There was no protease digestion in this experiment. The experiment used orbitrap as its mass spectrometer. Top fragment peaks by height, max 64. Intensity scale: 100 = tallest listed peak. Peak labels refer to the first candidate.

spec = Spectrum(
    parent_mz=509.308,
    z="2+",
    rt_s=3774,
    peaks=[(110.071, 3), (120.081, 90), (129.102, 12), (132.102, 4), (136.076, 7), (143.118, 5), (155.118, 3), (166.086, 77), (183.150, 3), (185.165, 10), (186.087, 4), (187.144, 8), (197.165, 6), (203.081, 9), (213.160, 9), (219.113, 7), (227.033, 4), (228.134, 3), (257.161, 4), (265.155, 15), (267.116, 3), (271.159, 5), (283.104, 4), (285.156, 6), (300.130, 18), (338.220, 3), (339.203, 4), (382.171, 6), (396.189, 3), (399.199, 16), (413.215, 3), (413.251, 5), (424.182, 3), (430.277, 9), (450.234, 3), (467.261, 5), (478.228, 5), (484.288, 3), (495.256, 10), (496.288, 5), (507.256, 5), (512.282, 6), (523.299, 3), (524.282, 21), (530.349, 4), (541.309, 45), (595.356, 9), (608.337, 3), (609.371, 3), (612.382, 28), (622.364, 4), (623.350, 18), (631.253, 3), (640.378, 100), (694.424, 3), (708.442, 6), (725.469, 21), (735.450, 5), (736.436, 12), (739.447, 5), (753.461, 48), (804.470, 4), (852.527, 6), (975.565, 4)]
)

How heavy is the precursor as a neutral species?
It comes to 1016.601 Da, via (m/z − 1.00728) × 2.

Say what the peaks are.
166.086 y1, 265.155 y2, 413.251 b4, 541.309 b5, 271.159 b5++, 640.378 b6, 753.461 b7, 852.527 b8, 338.220 b3-H2O, 339.203 b3-NH3, 523.299 b5-H2O, 524.282 b5-NH3, 622.364 b6-H2O, 623.350 b6-NH3, 735.450 b7-H2O, 736.436 b7-NH3, 612.382 a6, 725.469 a7, 185.165 int VL-CO, 186.087 int GQ, 213.160 int VL, 228.134 int LN, 285.156 int LNG, 300.130 int NGQ, 399.199 int NGQV, 413.215 int LNGQ, 120.081 Imm-F

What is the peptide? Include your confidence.
KLNGQVLVF
Probability: 99%